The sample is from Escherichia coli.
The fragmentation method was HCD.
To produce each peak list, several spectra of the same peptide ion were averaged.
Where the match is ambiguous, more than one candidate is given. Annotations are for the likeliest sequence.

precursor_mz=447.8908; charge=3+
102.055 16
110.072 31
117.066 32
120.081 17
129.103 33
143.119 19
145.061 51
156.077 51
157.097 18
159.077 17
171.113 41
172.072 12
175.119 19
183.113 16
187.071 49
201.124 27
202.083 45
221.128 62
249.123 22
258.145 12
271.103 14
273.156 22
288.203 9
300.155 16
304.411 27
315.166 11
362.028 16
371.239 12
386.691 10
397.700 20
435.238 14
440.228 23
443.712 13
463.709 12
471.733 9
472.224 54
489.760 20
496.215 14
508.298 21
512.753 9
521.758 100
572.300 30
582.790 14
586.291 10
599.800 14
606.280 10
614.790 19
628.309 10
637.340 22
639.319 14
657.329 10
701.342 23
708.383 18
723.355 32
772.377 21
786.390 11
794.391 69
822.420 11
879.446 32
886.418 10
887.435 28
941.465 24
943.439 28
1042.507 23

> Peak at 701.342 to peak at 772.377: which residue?
For a gap of 71.035, the match is alanine (A), with residue mass 71.037.

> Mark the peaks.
{"175.119": "y1 +R", "288.203": "y2 +L", "435.238": "y3 +M(ox)", "572.300": "y4 +H", "701.342": "y5 +E", "772.377": "y6 +A", "386.691": "y6 2+", "886.418": "y7 +N", "443.712": "y7 2+", "943.439": "y8 +G", "472.224": "y8 2+", "1042.507": "y9 +V", "521.758": "y9 2+", "614.790": "y11 2+ +GE", "171.113": "b2 +LG", "300.155": "b3 +E", "371.239": "y3-CH4SO", "508.298": "y4-CH4SO", "637.340": "y5-CH4SO", "708.383": "y6-CH4SO", "822.420": "y7-CH4SO", "879.446": "y8-CH4SO", "440.228": "y8-CH4SO 2+", "463.709": "y8-NH3 2+", "489.760": "y9-CH4SO 2+", "512.753": "y9-H2O 2+", "582.790": "y11-CH4SO 2+", "606.280": "y11-NH3 2+", "143.119": "a2", "102.055": "Imm-E", "110.072": "Imm-H"}

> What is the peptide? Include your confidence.
LGEVGNAEHM(ox)LR
How sure: 0.99